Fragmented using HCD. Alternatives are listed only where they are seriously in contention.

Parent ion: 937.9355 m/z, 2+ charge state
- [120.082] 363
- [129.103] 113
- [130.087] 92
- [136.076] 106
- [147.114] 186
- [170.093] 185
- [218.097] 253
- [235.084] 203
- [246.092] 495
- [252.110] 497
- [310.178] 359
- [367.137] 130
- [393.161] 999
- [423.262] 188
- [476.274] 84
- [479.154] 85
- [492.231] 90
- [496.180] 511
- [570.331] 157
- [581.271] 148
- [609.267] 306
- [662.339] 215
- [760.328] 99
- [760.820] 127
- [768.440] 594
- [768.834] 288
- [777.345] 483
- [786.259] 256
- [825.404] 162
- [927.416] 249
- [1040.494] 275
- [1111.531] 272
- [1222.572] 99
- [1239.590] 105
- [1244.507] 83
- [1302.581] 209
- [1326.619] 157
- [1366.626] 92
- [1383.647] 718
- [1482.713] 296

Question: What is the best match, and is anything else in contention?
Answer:
* NMFVGSQATNYGEDLTK (99%)

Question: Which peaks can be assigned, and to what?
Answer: immonium F = 120.082 | y1-H2O = 129.103 | y1-NH3 = 130.087 | immonium Y = 136.076 | y1 = 147.114 | a2 = 218.097 | b2 = 246.092 | b3 = 393.161 | y4 = 476.274 | b4 = 492.231 | y6 = 662.339 | y7 = 825.404 | y9 = 1040.494 | y10 = 1111.531 | y11-NH3 = 1222.572 | y11 = 1239.590 | y12 = 1326.619 | y13-NH3 = 1366.626 | y13 = 1383.647 | y14 = 1482.713

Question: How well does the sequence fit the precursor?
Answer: Theoretical m/z 937.9331; mass error +2.6 ppm.

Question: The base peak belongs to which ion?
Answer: Peak at m/z 393.161, assigned b3: the first 3 residues (NMF), charge 1+.

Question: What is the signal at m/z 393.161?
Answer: Peak m/z 393.161 -> b3: the first 3 residues (NMF), charge 1+.